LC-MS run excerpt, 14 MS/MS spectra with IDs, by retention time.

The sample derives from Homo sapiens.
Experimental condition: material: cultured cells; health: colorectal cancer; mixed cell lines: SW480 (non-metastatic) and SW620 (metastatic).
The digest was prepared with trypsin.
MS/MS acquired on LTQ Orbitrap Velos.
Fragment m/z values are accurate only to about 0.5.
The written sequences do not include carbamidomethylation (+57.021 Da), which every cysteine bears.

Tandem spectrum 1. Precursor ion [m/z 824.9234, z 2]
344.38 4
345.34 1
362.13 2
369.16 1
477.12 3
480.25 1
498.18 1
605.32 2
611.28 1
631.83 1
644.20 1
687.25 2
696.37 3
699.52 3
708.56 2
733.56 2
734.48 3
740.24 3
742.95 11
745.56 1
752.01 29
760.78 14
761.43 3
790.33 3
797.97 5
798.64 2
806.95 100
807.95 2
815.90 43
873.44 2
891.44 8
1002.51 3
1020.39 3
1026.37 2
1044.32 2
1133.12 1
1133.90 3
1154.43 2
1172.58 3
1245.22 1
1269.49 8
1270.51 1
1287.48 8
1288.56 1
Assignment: EKEELETGKKDQSK
Confidence: very high
Other contenders: none close
Ions assigned: y3 (362.13); y4 (477.12); y5 (605.32); y12-H2O++ (687.25); y12++ (696.37); y6 (733.56); b6-H2O (740.24); b13-H2O++ (742.95); y13++ (760.78); y7 (790.33); precursor-H2O++ (815.90); y8 (891.44); y9-H2O (1002.51); y9 (1020.39); b9 (1044.32); b10-H2O (1154.43); b10 (1172.58); b11-H2O (1269.49); b11 (1287.48); b11 13C (1288.56)

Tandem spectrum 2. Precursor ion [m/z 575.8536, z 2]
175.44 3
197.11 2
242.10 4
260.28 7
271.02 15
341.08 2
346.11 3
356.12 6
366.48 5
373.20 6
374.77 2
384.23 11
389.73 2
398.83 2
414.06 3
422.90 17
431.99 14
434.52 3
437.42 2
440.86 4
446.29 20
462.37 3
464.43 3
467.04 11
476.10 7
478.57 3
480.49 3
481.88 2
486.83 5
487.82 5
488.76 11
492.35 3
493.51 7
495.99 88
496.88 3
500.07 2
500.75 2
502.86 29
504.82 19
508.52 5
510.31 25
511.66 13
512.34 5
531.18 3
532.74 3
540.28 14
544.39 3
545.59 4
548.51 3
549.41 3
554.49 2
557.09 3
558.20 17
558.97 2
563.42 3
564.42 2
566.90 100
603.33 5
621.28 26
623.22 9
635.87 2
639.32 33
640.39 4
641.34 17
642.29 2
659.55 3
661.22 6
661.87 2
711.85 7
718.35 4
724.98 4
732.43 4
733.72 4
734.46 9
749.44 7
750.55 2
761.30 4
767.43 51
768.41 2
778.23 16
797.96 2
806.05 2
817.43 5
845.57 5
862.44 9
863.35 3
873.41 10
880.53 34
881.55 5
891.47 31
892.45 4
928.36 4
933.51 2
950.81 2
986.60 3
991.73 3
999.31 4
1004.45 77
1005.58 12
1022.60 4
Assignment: AAQIKEHLLK
Confidence: very high
Other contenders: none close
Ions assigned: y2 (260.28); b3 (271.02); y3 (373.20); b4 (384.23); y7-H2O++ (431.99); b8++ (446.29); y8-H2O++ (495.99); b9++ (502.86); y8++ (504.82); y4 (510.31); b5 (512.34); y9++ (540.28); precursor-H2O++ (566.90); y5-H2O (621.28); b6-H2O (623.22); y5 (639.32); y5 13C (640.39); b6 (641.34); b6 13C (642.29); y6-H2O (749.44); y6-H2O 13C (750.55); y6 (767.43); y6 13C (768.41); y7-H2O (862.44); y7-H2O 13C (863.35); b8-H2O (873.41); y7 (880.53); y7 13C (881.55); b8 (891.47); b8 13C (892.45); b9-H2O (986.60); b9 (1004.45); b9 13C (1005.58)

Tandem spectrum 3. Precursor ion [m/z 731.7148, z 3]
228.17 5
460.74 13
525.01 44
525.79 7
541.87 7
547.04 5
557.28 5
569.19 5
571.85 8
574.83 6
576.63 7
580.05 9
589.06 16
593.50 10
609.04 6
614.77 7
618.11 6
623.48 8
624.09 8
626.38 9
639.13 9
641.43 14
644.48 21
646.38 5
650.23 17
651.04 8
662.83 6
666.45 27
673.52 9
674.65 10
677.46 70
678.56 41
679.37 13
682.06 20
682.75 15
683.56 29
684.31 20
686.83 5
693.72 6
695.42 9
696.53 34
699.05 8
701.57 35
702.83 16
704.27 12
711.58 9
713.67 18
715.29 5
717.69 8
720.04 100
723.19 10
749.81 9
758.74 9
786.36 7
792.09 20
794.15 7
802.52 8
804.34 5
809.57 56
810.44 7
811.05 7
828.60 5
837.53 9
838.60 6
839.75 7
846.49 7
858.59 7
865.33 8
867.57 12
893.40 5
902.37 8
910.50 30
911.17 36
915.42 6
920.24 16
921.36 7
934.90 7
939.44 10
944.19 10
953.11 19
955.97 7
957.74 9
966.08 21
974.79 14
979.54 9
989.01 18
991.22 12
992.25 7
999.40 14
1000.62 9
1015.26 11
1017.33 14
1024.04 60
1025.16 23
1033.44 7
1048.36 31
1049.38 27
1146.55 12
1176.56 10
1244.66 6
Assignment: SGTQSDKVTLKGAKDCVEAAK
Confidence: very high
Other contenders: none close
Ions assigned: y10++ (525.01); y11++ (589.06); y6 (677.46); b14++ (701.57); y20+++ (702.83); b7 (704.27); b15-H2O++ (749.81); b15++ (758.74); y7 (792.09); y15++ (809.57); y17++ (910.50); y8 (920.24); y8 13C (921.36); b18++ (953.11); y18++ (974.79); b19-H2O++ (979.54); y9 (991.22); y9 13C (992.25); b10-H2O (999.40); b10 (1017.33); b20++ (1024.04); y10 (1048.36); y11 (1176.56)

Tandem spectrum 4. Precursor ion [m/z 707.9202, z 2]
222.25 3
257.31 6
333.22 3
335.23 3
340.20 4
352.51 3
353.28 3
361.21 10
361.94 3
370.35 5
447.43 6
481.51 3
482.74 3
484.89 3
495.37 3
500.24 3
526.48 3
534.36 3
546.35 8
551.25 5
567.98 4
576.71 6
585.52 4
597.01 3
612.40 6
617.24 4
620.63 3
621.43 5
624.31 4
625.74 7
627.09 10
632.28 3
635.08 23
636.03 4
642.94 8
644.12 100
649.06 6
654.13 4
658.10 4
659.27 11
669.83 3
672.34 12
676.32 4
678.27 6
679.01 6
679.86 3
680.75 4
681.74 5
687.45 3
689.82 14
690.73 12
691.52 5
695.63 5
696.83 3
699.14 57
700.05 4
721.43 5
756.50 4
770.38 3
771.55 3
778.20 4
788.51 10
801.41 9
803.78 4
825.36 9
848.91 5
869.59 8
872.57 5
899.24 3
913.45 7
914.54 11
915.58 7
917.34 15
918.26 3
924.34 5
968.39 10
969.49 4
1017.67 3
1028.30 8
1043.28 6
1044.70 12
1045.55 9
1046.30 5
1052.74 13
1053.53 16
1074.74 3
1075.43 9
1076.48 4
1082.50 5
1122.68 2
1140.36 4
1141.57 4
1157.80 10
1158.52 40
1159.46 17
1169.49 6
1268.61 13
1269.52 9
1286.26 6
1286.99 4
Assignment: KKLQEEIVNSVK
Confidence: very high
Other contenders: none close
Ions assigned: y3 (333.22); b3-NH3 (353.28); y5 (546.35); b5 (627.09); b11++ or y11-H2O++ (635.08); y11++ (644.12); y6 (659.27); precursor-H2O++ (699.14); y7-H2O (770.38); y7 (788.51); y8 (917.34); y8 13C (918.26); b8 (968.39); b8 13C (969.49); b9 (1082.50); y10 (1158.52); y10 13C (1159.46); b10 (1169.49); b11 (1268.61); b11 13C (1269.52)

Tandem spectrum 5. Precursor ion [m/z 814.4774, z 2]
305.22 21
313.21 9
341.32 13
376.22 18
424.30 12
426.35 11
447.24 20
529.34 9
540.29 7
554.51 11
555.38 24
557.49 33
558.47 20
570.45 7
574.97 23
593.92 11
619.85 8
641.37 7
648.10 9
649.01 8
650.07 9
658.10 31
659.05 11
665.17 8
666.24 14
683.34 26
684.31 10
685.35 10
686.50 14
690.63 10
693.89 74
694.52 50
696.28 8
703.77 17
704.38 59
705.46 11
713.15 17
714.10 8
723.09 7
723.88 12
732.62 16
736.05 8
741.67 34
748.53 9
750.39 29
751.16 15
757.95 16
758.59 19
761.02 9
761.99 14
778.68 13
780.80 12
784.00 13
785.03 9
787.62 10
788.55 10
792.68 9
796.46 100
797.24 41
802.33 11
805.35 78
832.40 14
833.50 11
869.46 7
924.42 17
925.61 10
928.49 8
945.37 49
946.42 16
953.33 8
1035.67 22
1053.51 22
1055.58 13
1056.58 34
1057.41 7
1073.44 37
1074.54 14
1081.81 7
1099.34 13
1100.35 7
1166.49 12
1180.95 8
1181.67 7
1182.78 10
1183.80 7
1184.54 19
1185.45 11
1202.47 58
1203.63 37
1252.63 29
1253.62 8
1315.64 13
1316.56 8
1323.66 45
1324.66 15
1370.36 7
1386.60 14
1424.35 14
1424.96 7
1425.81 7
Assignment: LKAIEQLKEQAATGK
Confidence: very high
Other contenders: none close
Ions assigned: y3 (305.22); b3 (313.21); y4 (376.22); b4 (426.35); y5 (447.24); b5 (555.38); y12++ (658.10); b6-H2O (665.17); b6-NH3 (666.24); b6 (683.34); b6 13C (684.31); y13++ (693.89); y7 (704.38); y7 13C (705.46); b14++ (741.67); y14++ (757.95); b7 (796.46); precursor-H2O++ (805.35); y8 (832.40); b8 (924.42); b8 13C (925.61); y9-NH3 (928.49); y9 (945.37); y9 13C (946.42); b9 (1053.51); y10 (1073.44); y10 13C (1074.54); b10 (1181.67); y11-H2O (1184.54); y11-H2O 13C (1185.45); y11 (1202.47); y11 13C (1203.63); b11 (1252.63); b11 13C (1253.62); y12 (1315.64); y12 13C (1316.56); b12 (1323.66); b12 13C (1324.66); y13 (1386.60); b13 (1424.96); b13 13C (1425.81)

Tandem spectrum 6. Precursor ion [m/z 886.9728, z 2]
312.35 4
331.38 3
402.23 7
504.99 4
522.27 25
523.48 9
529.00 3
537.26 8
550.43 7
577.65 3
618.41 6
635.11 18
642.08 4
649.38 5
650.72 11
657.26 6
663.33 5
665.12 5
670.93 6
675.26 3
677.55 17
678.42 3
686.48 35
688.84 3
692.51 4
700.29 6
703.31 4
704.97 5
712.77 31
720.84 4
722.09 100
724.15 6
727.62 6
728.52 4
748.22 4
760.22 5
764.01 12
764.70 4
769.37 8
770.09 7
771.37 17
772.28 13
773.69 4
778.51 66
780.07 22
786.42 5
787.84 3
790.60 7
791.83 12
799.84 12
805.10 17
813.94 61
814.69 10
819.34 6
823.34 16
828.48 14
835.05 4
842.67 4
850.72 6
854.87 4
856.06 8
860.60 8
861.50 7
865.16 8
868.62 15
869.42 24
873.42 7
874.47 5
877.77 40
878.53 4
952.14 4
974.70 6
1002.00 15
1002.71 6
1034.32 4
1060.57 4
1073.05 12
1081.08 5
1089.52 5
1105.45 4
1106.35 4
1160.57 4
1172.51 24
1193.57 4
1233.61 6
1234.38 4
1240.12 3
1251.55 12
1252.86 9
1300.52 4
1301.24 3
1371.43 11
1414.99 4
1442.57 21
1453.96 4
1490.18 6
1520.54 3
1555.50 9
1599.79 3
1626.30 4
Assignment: YRSDIHTEAVQAALAK
Confidence: very high
Other contenders: none close
Ions assigned: y4 (402.23); b4-NH3 (504.99); b4 (522.27); b9++ (537.26); b5 (635.11); b11++ (650.72); b12++ (686.48); y7 (700.29); b13-H2O++ (712.77); b13++ (722.09); y8 (771.37); b14++ (778.51); b15++ (813.94); b7 (873.42); precursor-H2O++ (877.77); b10 (1172.51); y12-H2O (1233.61); y12 (1251.55); b11 (1300.52); b12 (1371.43); b13 (1442.57); b14 (1555.50)

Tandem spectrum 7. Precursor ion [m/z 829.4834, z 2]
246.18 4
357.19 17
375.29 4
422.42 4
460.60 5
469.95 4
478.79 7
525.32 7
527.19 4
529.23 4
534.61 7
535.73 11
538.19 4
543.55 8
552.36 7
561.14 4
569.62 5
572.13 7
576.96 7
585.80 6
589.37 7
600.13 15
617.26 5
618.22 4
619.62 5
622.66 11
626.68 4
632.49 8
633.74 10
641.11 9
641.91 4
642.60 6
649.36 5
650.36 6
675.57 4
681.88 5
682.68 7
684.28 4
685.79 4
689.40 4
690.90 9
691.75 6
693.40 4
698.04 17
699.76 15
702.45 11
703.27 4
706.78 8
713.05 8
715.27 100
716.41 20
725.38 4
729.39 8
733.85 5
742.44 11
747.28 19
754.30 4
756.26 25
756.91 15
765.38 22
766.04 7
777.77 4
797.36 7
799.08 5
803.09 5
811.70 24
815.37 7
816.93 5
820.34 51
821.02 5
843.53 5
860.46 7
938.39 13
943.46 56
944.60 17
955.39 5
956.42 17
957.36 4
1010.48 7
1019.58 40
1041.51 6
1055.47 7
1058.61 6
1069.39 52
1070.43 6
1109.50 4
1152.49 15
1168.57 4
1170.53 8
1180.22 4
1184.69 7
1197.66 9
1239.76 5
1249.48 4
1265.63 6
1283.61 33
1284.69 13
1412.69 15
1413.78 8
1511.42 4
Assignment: SIRNEDKILTIEVK
Confidence: very high
Other contenders: none close
Ions assigned: y2 (246.18); b3 (357.19); y3 (375.29); y5 (589.37); b5 (600.13); y6-H2O (684.28); y6 (702.45); y6 13C (703.27); b12++ (706.78); b6 (715.27); b6 13C (716.41); y12++ (729.39); b13++ (756.26); y7-H2O (797.36); precursor-H2O++ (820.34); b8-H2O (938.39); y8 (943.46); y8 13C (944.60); b8 (956.42); b8 13C (957.36); y9 (1058.61); b9 (1069.39); b9 13C (1070.43); b10-H2O (1152.49); b11-H2O (1265.63); b11 (1283.61); b11 13C (1284.69); b12 (1412.69); b12 13C (1413.78)

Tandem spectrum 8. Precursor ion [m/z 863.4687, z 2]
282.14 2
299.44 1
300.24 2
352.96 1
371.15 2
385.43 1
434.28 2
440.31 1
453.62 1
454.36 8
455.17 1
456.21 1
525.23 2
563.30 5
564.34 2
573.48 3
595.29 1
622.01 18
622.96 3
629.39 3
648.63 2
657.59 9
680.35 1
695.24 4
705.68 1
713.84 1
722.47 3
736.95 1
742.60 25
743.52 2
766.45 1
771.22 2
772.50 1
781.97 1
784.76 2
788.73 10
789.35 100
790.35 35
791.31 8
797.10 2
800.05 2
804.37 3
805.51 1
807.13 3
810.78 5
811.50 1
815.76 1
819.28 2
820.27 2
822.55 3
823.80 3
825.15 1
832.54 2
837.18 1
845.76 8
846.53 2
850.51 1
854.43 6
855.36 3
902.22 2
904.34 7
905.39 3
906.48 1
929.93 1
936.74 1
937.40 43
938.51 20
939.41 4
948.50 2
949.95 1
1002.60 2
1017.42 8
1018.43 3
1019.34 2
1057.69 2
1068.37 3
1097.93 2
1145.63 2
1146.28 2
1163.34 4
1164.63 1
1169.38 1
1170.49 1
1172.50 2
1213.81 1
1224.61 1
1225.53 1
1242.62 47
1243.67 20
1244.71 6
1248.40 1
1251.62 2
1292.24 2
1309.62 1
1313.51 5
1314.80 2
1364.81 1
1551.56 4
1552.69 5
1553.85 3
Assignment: IEGLAPKLDPEEMKR
Confidence: very high
Other contenders: none close
Ions assigned: b3-H2O (282.14); b3 (300.24); y3 (434.28); y10++ (622.01); y11++ (657.59); y13++ (742.60); y6-H2O (771.22); y6 (789.35); y6 13C (790.35); b8-H2O (804.37); b8-H2O 13C (805.51); y14++ (807.13); b8 (822.55); precursor-H2O++ (854.43); y7 (904.34); y7 13C (905.39); b9 (937.40); b9 13C (938.51); y8 (1017.42); y8 13C (1018.43); y10 (1242.62); y10 13C (1243.67); y11 (1313.51); b14 (1551.56)

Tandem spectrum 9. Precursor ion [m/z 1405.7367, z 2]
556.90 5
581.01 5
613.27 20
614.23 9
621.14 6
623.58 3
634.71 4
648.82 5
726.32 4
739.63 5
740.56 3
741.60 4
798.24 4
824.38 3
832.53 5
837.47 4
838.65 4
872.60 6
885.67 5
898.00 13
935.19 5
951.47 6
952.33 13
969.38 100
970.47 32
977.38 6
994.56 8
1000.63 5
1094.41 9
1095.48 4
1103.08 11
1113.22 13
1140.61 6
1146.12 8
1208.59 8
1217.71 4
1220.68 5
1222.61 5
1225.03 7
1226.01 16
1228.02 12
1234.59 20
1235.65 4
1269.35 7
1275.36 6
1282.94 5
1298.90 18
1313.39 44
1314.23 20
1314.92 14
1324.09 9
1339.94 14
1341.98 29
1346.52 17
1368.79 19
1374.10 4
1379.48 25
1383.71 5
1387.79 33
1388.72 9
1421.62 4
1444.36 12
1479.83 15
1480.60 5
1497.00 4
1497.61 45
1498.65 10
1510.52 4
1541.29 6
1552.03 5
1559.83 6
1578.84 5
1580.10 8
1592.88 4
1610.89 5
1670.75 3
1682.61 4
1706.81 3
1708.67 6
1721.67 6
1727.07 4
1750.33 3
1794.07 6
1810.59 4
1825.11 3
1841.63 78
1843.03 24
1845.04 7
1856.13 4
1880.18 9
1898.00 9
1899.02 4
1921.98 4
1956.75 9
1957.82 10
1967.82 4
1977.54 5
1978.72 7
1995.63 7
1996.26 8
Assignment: GGNLRDKLDGNELDLSLSDLNEVPVK
Confidence: very high
Other contenders: none close
Ions assigned: b6 (613.27); b6 13C (614.23); y7 (798.24); b8-NH3 (837.47); b9-H2O (951.47); b9-NH3 (952.33); b9 (969.38); b9 13C (970.47); y10 (1113.22); b11 (1140.61); b23++ (1234.59); b12 (1269.35); y12 (1313.39); y12 13C (1314.23); b14 (1497.61); b14 13C (1498.65); b15 (1610.89); y15 (1670.75); y17 (1841.63); b18 (1898.00); b18 13C (1899.02); y18 (1956.75); y18 13C (1957.82)

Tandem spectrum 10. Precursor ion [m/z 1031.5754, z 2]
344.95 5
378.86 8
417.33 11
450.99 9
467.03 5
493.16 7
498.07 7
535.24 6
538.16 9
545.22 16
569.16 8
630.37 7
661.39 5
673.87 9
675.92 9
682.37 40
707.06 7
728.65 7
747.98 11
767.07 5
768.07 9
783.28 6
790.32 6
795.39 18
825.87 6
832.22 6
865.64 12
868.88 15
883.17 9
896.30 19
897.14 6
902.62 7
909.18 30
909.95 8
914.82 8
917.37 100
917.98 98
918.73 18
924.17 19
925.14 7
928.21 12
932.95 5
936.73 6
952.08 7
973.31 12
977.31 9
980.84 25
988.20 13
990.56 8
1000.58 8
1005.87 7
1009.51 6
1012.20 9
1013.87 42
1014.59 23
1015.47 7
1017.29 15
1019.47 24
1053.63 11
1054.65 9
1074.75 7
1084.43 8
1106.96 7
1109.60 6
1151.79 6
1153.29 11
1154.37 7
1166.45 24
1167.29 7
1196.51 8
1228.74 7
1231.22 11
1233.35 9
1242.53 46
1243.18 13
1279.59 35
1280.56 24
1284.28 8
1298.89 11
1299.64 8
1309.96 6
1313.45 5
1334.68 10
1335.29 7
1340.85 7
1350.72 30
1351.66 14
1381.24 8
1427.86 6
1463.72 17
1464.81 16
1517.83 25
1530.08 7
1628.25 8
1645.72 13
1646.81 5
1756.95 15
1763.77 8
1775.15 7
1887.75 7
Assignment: LDAGNQLALIEELHKEIR
Confidence: very high
Other contenders: none close
Ions assigned: y3 (417.33); y4 (545.22); y11++ (675.92); y5 (682.37); b8 (783.28); y6 (795.39); b9 (896.30); b9 13C (897.14); y16++ (917.37); y7 (924.17); y7 13C (925.14); b10 (1009.51); y8 (1053.63); y9 (1166.45); y9 13C (1167.29); y10 (1279.59); y10 13C (1280.56); y11 (1350.72); y11 13C (1351.66); y12 (1463.72); y12 13C (1464.81); b14 (1517.83); b15 (1645.72); b15 13C (1646.81); b16-H2O (1756.95); b17 (1887.75)

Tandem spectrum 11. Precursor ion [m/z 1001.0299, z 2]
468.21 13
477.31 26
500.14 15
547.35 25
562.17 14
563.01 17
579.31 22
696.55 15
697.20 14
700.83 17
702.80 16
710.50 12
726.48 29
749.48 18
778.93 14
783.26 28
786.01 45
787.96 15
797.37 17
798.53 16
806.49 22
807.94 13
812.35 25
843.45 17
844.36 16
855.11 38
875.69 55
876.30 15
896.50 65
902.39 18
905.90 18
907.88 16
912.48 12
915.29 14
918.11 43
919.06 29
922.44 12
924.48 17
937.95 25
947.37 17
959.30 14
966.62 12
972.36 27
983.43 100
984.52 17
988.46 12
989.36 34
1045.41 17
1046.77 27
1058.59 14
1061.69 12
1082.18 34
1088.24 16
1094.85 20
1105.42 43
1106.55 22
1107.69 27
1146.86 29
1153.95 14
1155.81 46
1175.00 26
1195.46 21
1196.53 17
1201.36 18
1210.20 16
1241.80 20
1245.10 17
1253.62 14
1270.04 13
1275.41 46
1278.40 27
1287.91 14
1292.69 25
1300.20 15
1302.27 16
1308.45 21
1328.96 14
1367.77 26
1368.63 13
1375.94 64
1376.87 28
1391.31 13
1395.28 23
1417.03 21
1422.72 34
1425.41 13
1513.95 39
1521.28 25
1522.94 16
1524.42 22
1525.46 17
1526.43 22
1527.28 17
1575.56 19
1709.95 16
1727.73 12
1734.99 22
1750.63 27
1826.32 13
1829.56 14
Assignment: HLAEQFAVGEIITDMAKK
Confidence: very high
Other contenders: none close
Ions assigned: y4 or b9++ (477.31); b5-NH3 (562.17); b7 (797.37); y16++ (875.69); b8 (896.50); y8-NH3 (902.39); b10 (1082.18); y10 (1105.42); y10 13C (1106.55); b11 (1195.46); b11 13C (1196.53); y12 (1275.41); b12 (1308.45); y13 (1422.72); b14 (1524.42); b14 13C (1525.46); y16 (1750.63)

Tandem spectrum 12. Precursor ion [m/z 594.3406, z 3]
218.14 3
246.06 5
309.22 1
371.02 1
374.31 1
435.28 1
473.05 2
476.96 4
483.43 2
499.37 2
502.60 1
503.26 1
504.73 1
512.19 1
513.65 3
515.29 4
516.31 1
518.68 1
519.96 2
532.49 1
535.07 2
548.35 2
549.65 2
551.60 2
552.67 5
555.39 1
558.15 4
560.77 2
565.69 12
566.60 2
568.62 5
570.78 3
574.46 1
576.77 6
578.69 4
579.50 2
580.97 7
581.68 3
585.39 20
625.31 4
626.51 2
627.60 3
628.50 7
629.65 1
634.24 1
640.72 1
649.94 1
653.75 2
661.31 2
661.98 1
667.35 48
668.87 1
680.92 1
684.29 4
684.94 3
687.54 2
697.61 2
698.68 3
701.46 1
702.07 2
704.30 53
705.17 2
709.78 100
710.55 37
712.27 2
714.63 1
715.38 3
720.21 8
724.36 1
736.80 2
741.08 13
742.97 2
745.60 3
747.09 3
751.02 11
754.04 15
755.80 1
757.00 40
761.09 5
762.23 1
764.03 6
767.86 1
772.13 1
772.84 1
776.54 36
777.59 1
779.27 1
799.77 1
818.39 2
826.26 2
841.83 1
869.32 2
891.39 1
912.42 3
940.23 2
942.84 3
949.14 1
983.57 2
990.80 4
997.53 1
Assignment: TKALLADAQLMLDHLK
Confidence: high
Other contenders: none close
Ions assigned: y5 (625.31); y13++ (741.08); y14++ (776.54); b9 (912.42)

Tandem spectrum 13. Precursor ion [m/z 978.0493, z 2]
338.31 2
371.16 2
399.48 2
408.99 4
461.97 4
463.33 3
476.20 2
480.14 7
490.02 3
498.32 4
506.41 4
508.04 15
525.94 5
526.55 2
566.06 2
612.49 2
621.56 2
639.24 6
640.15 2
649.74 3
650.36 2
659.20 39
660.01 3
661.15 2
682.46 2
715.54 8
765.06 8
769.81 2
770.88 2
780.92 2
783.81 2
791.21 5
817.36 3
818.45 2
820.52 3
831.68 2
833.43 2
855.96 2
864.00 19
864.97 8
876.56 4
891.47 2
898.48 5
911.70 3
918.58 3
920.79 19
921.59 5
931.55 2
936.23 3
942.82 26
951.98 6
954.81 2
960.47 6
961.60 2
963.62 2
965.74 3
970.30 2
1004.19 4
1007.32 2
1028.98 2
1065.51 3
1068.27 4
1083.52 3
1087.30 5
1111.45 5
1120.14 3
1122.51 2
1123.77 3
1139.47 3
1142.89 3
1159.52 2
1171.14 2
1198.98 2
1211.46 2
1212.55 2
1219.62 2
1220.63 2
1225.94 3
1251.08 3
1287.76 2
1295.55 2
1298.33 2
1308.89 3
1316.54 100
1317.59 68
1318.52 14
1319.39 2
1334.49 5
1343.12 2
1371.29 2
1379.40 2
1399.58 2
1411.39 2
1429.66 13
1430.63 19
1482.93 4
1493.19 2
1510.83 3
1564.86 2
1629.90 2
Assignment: DLPTVLPPGFTIGAICKR
Confidence: very high
Other contenders: none close
Ions assigned: b4-H2O (408.99); b5-H2O (508.04); b6 (639.24); b6 13C (640.15); y12++ (659.20); y14++ (765.06); y7 (817.36); y16++ (864.00); y8 (918.58); y17++ (920.79); y9 (1065.51); y11 (1219.62); y12 (1316.54); y12 13C (1317.59); y13 (1429.66); y14-H2O (1510.83)

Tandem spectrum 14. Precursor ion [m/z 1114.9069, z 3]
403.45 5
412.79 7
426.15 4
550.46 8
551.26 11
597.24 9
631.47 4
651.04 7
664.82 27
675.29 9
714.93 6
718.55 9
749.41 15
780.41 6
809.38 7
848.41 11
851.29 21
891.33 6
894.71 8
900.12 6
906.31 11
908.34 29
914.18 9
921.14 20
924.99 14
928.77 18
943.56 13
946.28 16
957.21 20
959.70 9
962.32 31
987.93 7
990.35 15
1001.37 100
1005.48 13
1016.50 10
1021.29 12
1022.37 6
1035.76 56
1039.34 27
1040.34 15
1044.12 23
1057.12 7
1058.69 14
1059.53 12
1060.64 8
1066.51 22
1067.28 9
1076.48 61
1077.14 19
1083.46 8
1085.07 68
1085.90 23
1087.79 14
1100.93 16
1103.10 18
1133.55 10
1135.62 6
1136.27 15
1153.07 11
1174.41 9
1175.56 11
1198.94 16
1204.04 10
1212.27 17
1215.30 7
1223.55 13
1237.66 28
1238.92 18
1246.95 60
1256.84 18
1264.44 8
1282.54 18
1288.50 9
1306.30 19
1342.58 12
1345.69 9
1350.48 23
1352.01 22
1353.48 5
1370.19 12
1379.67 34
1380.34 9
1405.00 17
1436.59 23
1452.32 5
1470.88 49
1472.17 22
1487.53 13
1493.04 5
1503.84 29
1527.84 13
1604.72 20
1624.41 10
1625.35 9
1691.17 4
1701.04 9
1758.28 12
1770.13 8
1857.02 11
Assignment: DLIDEGHAATQLVNQLHDVVVENNLSDKQK
Confidence: high
Other contenders: none close
Ions assigned: y3 (403.45); b8++ (426.15); y6 (718.55); b7 (780.41); b8 (851.29); b17++ (928.77); y27+++ (1001.37); b10-H2O (1005.48); b19++ (1035.76); b29+++ (1066.51); b20++ (1085.07); b11-H2O (1133.55); y10 (1174.41); y22++ (1246.95); b12 (1264.44); y23++ (1282.54); b13-H2O (1345.69); y25++ (1379.67); b27++ (1470.88)